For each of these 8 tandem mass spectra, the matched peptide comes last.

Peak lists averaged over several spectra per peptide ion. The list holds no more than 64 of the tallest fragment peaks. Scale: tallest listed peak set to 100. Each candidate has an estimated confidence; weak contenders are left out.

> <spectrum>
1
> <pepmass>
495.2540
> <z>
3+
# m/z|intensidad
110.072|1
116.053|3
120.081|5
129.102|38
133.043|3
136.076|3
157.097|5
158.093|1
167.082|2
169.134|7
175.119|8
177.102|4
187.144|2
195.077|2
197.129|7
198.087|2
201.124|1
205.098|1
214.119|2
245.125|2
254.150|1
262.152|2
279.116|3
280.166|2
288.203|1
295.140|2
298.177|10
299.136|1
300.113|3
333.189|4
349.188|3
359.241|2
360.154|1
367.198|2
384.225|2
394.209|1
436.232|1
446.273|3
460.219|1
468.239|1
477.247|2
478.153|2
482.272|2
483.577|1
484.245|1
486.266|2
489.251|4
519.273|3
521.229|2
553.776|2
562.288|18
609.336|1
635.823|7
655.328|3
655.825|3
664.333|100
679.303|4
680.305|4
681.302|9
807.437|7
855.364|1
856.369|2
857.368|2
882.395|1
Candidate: GVGFC[Carbamidomethyl]RPTYLASR
Assignment confidence: very high
Mods: carbamidomethylation on C5 | Theoretical neutral mass: 1482.7402 Da
Assignments:
175.119,y1
262.152,y2
333.189,y3
446.273,y4
609.336,y5
807.437,y7
482.272,y8^2
562.288,y9^2
635.823,y10^2
664.333,y11^2
157.097,b2
214.119,b3
655.328,b12^2
158.093,y1-NH3
245.125,y2-NH3
553.776,y9-NH3^2
655.825,y11-NH3^2
129.102,a2
489.251,prec-H2O^3
177.102,internal-GF-CO
205.098,internal-GF
521.229,internal-GFC[Carbamidomethyl]R
120.081,immonium F
133.043,immonium C(cam)
136.076,immonium Y

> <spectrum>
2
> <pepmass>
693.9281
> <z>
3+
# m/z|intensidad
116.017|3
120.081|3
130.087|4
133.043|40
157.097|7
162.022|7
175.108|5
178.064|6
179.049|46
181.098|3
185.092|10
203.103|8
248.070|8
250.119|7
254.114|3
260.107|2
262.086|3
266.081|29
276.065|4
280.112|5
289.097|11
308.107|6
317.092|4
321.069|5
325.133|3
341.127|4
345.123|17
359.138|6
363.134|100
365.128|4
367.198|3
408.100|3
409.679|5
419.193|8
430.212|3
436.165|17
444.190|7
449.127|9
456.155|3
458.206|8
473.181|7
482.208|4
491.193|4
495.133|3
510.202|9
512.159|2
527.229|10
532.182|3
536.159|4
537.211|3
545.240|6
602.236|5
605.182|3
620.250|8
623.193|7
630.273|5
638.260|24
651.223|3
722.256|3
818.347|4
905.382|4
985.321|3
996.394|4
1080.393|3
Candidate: TTC[Carbamidomethyl]FQPTC[Carbamidomethyl]VSSC[Carbamidomethyl]C[Carbamidomethyl]QPSC[Carbamidomethyl]
Assignment confidence: very high
Mods: carbamidomethylation on C3, carbamidomethylation on C8, carbamidomethylation on C12, carbamidomethylation on C13 and carbamidomethylation on C17 | Theoretical neutral mass: 2078.7624 Da
Assignments:
179.049,y1
266.081,y2
491.193,y4
651.223,y5
985.321,y8
203.103,b2
363.134,b3
510.202,b4
638.260,b5
996.394,b8
248.070,y2-H2O
473.181,y4-H2O
185.092,b2-H2O
345.123,b3-H2O
620.250,b5-H2O
818.347,b7-H2O
175.108,a2
482.208,a4
260.107,internal-C[Carbamidomethyl]V
262.086,internal-TC[Carbamidomethyl]
280.112,internal-C[Carbamidomethyl]F-CO
289.097,internal-C[Carbamidomethyl]Q
308.107,internal-C[Carbamidomethyl]F
321.069,internal-C[Carbamidomethyl]C[Carbamidomethyl]
341.127,internal-PTC[Carbamidomethyl]-H2O
359.138,internal-PTC[Carbamidomethyl]
408.100,internal-SC[Carbamidomethyl]C[Carbamidomethyl]
436.165,internal-C[Carbamidomethyl]FQ
449.127,internal-C[Carbamidomethyl]C[Carbamidomethyl]Q
458.206,internal-PTC[Carbamidomethyl]V
495.133,internal-SSC[Carbamidomethyl]C[Carbamidomethyl]
536.159,internal-SC[Carbamidomethyl]C[Carbamidomethyl]Q
537.211,internal-TC[Carbamidomethyl]FQ
545.240,internal-PTC[Carbamidomethyl]VS
120.081,immonium F
133.043,immonium C(cam)

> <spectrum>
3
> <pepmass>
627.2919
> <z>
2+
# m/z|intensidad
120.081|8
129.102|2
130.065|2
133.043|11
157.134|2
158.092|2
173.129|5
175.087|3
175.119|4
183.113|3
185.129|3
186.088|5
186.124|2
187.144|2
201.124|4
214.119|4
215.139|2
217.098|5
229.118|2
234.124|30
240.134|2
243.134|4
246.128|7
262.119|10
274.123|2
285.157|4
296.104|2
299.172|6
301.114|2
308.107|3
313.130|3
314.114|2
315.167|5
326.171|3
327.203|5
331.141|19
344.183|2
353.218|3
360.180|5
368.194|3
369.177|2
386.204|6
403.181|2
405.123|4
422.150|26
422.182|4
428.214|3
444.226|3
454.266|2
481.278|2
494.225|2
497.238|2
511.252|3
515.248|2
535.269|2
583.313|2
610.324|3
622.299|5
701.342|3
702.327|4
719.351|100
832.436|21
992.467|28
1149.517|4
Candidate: NFC[Carbamidomethyl]LPSLSC[Carbamidomethyl]R
Assignment confidence: very high
Mods: carbamidomethylation on C3 and carbamidomethylation on C9 | Theoretical neutral mass: 1252.5693 Da
Assignments:
175.119,y1
422.182,y3
535.269,y4
622.299,y5
719.351,y6
360.180,y6^2
832.436,y7
992.467,y8
262.119,b2
422.150,b3
158.092,y1-NH3
701.342,y6-H2O
702.327,y6-NH3
405.123,b3-NH3
234.124,a2
173.129,internal-SL-CO
183.113,internal-SL-H2O
201.124,internal-SL
246.128,internal-C[Carbamidomethyl]L-CO
274.123,internal-C[Carbamidomethyl]L
308.107,internal-FC[Carbamidomethyl]
120.081,immonium F
133.043,immonium C(cam)

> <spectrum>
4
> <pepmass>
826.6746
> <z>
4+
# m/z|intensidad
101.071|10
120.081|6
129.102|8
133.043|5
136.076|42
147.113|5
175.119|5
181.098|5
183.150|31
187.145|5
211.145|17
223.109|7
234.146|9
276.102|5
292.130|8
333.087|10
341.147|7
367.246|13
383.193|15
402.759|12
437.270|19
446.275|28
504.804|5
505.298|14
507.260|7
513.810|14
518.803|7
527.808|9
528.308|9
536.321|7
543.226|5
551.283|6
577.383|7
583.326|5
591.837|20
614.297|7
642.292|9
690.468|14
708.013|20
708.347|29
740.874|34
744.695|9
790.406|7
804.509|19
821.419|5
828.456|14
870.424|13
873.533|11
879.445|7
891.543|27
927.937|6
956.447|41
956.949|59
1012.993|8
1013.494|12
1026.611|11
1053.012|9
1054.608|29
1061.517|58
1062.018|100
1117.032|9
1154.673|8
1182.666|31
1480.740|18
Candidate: PLRPLLNSYQPIGDC[Carbamidomethyl]VPNAYRPQFC[Carbamidomethyl]LSK
Assignment confidence: very high
Mods: carbamidomethylation on C15 and carbamidomethylation on C25 | Theoretical neutral mass: 3302.6693 Da
Assignments:
147.113,y1
234.146,y2
507.260,y4
879.445,y7
1480.740,y12
740.874,y12^2
790.406,y13^2
870.424,y14^2
927.937,y15^2
956.447,y16^2
1012.993,y17^2
1061.517,y18^2
708.013,y18^3
211.145,b2
367.246,b3
577.383,b5
690.468,b6
804.509,b7
402.759,b7^2
891.543,b8
446.275,b8^2
1054.608,b9
527.808,b9^2
1182.666,b10
591.837,b10^2
129.102,y1-H2O
1053.012,y18-NH3^2
1117.032,y19-NH3^2
175.119,b3-H2O^2
873.533,b8-H2O
437.270,b8-H2O^2
518.803,b9-H2O^2
583.326,b10-NH3^2
183.150,a2
1026.611,a9
1154.673,a10
292.130,internal-YQ
333.087,internal-GDC[Carbamidomethyl]
383.193,internal-PIGD
543.226,internal-PIGDC[Carbamidomethyl]
642.292,internal-PIGDC[Carbamidomethyl]V
101.071,immonium Q
120.081,immonium F
133.043,immonium C(cam)
136.076,immonium Y
528.308,b9^2 isotope
708.347,y18^3 isotope
956.949,y16^2 isotope
1013.494,y17^2 isotope
1062.018,y18^2 isotope

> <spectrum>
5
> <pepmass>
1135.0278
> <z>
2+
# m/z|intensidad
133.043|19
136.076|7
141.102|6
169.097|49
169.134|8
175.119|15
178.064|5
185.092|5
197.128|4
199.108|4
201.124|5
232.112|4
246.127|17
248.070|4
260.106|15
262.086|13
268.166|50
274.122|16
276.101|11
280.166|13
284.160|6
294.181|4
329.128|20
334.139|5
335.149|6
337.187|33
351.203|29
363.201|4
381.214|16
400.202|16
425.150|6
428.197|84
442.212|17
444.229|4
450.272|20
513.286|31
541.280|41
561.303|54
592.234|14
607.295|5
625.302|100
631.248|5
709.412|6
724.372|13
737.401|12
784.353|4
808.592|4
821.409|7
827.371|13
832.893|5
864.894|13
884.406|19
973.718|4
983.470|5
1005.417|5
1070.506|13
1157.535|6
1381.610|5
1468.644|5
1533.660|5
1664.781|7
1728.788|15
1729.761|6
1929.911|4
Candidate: PAVC[Carbamidomethyl]LPVSC[Carbamidomethyl]QSSVC[Carbamidomethyl]VPM[Oxidation]SFK
Assignment confidence: very high
Mods: carbamidomethylation on C4, carbamidomethylation on C9, carbamidomethylation on C14 and oxidation on M17 | Theoretical neutral mass: 2268.0411 Da
Assignments:
294.181,y2
381.214,y3
625.302,y5
724.372,y6
884.406,y7
983.470,y8
1070.506,y9
1157.535,y10
1728.788,y15
864.894,y15^2
169.097,b2
268.166,b3
428.197,b4
541.280,b5
737.401,b7
363.201,y3-H2O
561.303,y5-CH4SO
607.295,y5-H2O
1381.610,y12-CH4SO
1468.644,y13-CH4SO
1664.781,y15-CH4SO
832.893,y15-CH4SO^2
141.102,a2
400.202,a4
513.286,a5
709.412,a7
169.134,internal-PV-CO
197.128,internal-PV
232.112,internal-VC[Carbamidomethyl]-CO
246.127,internal-C[Carbamidomethyl]L-CO
248.070,internal-SC[Carbamidomethyl]
260.106,internal-VC[Carbamidomethyl]
274.122,internal-C[Carbamidomethyl]L
284.160,internal-PVS
444.229,internal-AVC[Carbamidomethyl]L
133.043,immonium C(cam)

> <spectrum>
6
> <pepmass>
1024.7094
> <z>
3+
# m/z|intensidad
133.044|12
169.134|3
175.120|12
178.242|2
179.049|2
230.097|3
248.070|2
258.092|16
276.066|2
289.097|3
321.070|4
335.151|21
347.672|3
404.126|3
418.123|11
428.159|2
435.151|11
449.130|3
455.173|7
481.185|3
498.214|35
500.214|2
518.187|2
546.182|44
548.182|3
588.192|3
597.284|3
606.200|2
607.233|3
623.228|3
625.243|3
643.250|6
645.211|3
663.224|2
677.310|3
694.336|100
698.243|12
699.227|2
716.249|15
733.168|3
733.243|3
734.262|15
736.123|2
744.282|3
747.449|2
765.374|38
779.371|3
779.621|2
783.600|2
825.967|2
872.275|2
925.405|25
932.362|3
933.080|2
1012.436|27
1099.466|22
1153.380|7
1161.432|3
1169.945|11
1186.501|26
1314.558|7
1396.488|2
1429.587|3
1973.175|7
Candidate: STPC[Carbamidomethyl]C[Carbamidomethyl]QPTC[Carbamidomethyl]C[Carbamidomethyl]GSSC[Carbamidomethyl]DQSSSC[Carbamidomethyl]APVYC[Carbamidomethyl]R
Assignment confidence: very high
Mods: carbamidomethylation on C4, carbamidomethylation on C5, carbamidomethylation on C9, carbamidomethylation on C10, carbamidomethylation on C14, carbamidomethylation on C20 and carbamidomethylation on C25 | Theoretical neutral mass: 3071.1065 Da
Assignments:
175.120,y1
335.151,y2
498.214,y3
597.284,y4
694.336,y5
347.672,y5^2
765.374,y6
925.405,y7
1012.436,y8
1099.466,y9
1186.501,y10
1314.558,y11
1429.587,y12
1169.945,y20^2
606.200,b5
734.262,b6
932.362,b8
1396.488,b12
481.185,y3-NH3
677.310,y5-NH3
1161.432,y20-NH3^2
428.159,b4-H2O
588.192,b5-H2O
716.249,b6-H2O
230.097,internal-PC[Carbamidomethyl]-CO
248.070,internal-SC[Carbamidomethyl]
258.092,internal-PC[Carbamidomethyl]
276.066,internal-C[Carbamidomethyl]D
289.097,internal-C[Carbamidomethyl]Q
321.070,internal-C[Carbamidomethyl]C[Carbamidomethyl]
404.126,internal-C[Carbamidomethyl]DQ
418.123,internal-PC[Carbamidomethyl]C[Carbamidomethyl]
449.130,internal-C[Carbamidomethyl]C[Carbamidomethyl]Q
546.182,internal-PC[Carbamidomethyl]C[Carbamidomethyl]Q
663.224,internal-PTC[Carbamidomethyl]C[Carbamidomethyl]GS
744.282,internal-PC[Carbamidomethyl]C[Carbamidomethyl]QPT
133.044,immonium C(cam)

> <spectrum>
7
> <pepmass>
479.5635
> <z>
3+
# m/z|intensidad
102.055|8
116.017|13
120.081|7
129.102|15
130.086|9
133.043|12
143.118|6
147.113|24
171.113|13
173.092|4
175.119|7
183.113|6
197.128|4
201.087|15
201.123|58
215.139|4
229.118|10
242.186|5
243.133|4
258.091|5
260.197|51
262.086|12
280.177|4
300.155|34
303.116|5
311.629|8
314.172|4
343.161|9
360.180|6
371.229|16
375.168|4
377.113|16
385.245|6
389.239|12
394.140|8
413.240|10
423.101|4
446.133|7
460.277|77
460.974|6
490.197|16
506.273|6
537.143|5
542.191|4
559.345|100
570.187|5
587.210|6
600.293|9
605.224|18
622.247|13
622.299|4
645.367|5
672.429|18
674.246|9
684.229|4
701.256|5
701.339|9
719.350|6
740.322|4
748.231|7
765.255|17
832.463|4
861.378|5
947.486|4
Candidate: DLNM[Oxidation]DC[Carbamidomethyl]IVAEIK
Assignment confidence: very high
Mods: oxidation on M4 and carbamidomethylation on C6 | Theoretical neutral mass: 1435.6687 Da
Assignments:
147.113,y1
260.197,y2
389.239,y3
460.277,y4
559.345,y5
280.177,y5^2
672.429,y6
832.463,y7
947.486,y8
229.118,b2
343.161,b3
490.197,b4
605.224,b5
765.255,b6
129.102,y1-H2O
130.086,y1-NH3
242.186,y2-H2O
371.229,y3-H2O
587.210,b5-H2O
701.256,b6-CH4SO
748.231,b6-NH3
201.123,a2
143.118,internal-VA-CO
171.113,internal-VA
173.092,internal-AE-CO
201.087,internal-AE
215.139,internal-EI-CO
243.133,internal-EI
262.086,internal-NM[Oxidation]
300.155,internal-VAE
314.172,internal-AEI
375.168,internal-LNM[Oxidation]
377.113,internal-NM[Oxidation]D
413.240,internal-IVAE
423.101,internal-M[Oxidation]DC[Carbamidomethyl]
537.143,internal-NM[Oxidation]DC[Carbamidomethyl]
102.055,immonium E
133.043,immonium C(cam)

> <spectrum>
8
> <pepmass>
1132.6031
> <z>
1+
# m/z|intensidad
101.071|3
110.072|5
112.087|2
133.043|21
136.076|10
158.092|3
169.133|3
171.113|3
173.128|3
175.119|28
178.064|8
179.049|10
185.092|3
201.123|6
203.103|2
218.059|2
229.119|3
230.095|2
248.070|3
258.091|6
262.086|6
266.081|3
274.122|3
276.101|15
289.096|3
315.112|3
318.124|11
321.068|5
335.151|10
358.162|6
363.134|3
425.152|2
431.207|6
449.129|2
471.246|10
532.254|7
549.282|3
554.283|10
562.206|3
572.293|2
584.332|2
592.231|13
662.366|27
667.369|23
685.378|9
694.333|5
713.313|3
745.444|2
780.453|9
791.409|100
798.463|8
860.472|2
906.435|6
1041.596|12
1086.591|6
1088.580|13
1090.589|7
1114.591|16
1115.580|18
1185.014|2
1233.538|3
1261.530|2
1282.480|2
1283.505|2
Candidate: ILDELTLC[Carbamidomethyl]R
Assignment confidence: very high
Mods: carbamidomethylation on C8 | Theoretical neutral mass: 1131.5958 Da
Assignments:
175.119,y1
335.151,y2
549.282,y4
662.366,y5
791.409,y6
906.435,y7
471.246,b4
584.332,b5
685.378,b6
798.463,b7
532.254,y4-NH3
667.369,b6-H2O
780.453,b7-H2O
1114.591,prec-H2O
1115.580,prec-NH3
201.123,internal-LD-CO
229.119,internal-LD
274.122,internal-LC[Carbamidomethyl]
358.162,internal-LDE
112.087,immonium R-NH3
133.043,immonium C(cam)

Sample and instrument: Sample species: Homo sapiens. The method of fragmentation was HCD.